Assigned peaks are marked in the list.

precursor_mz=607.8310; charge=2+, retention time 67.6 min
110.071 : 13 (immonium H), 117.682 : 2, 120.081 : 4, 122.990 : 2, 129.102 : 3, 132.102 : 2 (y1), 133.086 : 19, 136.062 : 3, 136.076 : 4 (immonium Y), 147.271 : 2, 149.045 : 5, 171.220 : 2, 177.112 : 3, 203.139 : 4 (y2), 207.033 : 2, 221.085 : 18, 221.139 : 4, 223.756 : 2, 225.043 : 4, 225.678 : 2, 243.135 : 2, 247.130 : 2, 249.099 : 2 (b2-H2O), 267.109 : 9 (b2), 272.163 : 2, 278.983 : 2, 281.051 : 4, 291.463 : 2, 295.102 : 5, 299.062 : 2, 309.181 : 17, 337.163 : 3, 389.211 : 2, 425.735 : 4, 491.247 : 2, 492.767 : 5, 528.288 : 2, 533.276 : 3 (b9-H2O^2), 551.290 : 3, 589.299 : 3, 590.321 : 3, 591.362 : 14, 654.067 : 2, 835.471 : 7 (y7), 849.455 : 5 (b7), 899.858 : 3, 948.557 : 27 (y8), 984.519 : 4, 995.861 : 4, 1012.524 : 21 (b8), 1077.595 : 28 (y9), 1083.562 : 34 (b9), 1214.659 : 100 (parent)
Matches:
  HEILREAYAL	99%
Modifications: none | Theoretical neutral mass: 1213.6455 Da

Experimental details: Species of origin: Homo sapiens. Sample details: material: primary tumor tissue (colon); clinical group: colorectal adenocarcinoma; extract: HLA class I peptides (W6/32 immunoprecipitation). Note that the peptides were measured with no protease digestion. Instrument: Orbitrap Ascend.